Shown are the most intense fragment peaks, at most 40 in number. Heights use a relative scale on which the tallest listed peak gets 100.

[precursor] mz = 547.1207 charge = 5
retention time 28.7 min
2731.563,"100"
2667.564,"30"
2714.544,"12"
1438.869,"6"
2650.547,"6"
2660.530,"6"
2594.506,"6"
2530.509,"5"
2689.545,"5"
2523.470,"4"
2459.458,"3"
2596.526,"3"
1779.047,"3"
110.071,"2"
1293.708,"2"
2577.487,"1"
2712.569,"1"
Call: HAKRVTIM(+15.99)PKDIQLARRIRGERA
Reliability: 60%
Next best: -
Neutral mass: 2730.567 Da
Peak annotations:
imm(H) 110.07
b11 1293.71
y12 1438.87
y15 1779.05
y21 2523.47
y22-CH4SO 2530.51
y22-NH3 2577.49
y22 2594.51
prec 2731.56

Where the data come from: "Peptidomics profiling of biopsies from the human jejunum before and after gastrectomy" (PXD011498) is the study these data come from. The sample was obtained from Homo sapiens. Experimental condition: material: jejunum biopsy tissue; extract: peptides, guanidine HCl homogenate, acetonitrile precipitation, HLB solid phase extraction, reduced and alkylated. No digest: the peptides were measured without adding a protease. Data acquired on Q Exactive.